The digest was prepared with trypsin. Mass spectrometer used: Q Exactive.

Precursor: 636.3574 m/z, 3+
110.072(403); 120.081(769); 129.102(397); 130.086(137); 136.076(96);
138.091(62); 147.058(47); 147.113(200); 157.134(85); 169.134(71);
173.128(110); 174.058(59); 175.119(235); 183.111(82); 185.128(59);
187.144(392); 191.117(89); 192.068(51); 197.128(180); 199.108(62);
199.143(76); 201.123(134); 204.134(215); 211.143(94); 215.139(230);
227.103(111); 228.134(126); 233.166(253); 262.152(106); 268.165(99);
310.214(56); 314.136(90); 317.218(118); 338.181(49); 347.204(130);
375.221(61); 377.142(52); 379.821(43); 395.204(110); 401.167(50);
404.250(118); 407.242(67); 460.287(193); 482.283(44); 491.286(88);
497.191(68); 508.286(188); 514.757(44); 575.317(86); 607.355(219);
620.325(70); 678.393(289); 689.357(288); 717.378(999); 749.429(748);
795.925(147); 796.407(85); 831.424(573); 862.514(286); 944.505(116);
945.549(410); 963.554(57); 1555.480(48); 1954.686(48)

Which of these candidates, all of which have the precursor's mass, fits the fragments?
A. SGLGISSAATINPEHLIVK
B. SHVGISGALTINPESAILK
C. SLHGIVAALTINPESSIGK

Candidate C.

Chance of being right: 99%
Peaks accounted for: 147.11: y1 | 204.13: y2 | 317.22: y3 | 404.25: y4 | 491.29: y5 | 620.33: y6 | 717.38: y7 | 831.42: y8 | 944.51: y9 | 201.12: b2 | 338.18: b3 | 395.20: b4 | 508.29: b5 | 607.36: b6 | 678.39: b7 | 749.43: b8 | 375.22: b8 2+ | 862.51: b9 | 963.55: b10 | 482.28: b10 2+ | 795.93: b16 2+ | 129.10: y1-H2O | 130.09: y1-NH3 | 183.11: b2-H2O | 945.55: b10-H2O | 173.13: a2 | 157.13: int AL-CO | 185.13: int AL | 187.14: int LT-CO | 197.13: int LT-H2O | 199.11: int PE-CO | 215.14: int LT | 227.10: int PE | 228.13: int IN | 314.14: int PES | 401.17: int PESS | 407.24: int HGIV | 110.07: H immonium